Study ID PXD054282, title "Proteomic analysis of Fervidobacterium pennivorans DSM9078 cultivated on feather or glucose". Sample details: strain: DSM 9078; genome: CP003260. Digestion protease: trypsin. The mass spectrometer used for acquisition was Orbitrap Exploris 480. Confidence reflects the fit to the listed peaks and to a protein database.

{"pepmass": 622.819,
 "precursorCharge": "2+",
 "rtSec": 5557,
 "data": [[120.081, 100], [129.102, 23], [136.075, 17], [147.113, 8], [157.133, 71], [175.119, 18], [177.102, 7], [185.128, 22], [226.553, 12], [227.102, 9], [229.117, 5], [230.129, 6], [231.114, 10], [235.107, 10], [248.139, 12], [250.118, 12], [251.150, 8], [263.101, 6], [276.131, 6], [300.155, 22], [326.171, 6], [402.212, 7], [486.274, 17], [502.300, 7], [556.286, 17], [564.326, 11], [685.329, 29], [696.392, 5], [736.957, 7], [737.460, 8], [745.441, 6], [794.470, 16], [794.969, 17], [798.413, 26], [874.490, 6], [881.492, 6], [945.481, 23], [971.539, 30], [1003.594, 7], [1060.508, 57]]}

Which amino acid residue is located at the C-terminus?
R, arginine.

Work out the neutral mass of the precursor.
First m/z − 1.00728, then × 2: 1243.623 Da.

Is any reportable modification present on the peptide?
Negative.

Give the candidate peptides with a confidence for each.
AIDFLEFYAR, probability 99%

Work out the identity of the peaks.
imm F	120.081
imm Y	136.075
a2	157.133
y1	175.119
b2	185.128
int(ID)	229.117
int(YA)	235.107
int(DF)	263.101
b3	300.155
y4	556.286
y5	685.329
y6	798.413
y7	945.481
y8	1060.508

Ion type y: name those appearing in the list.
y1, y4, y5, y6, y7 and y8.

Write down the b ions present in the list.
b2 and b3.

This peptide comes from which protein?
L-glutamate gamma-semialdehyde dehydrogenase (Ferpe_1995, H9UEV0), residues 145 to 154.

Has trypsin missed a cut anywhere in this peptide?
Count: 0.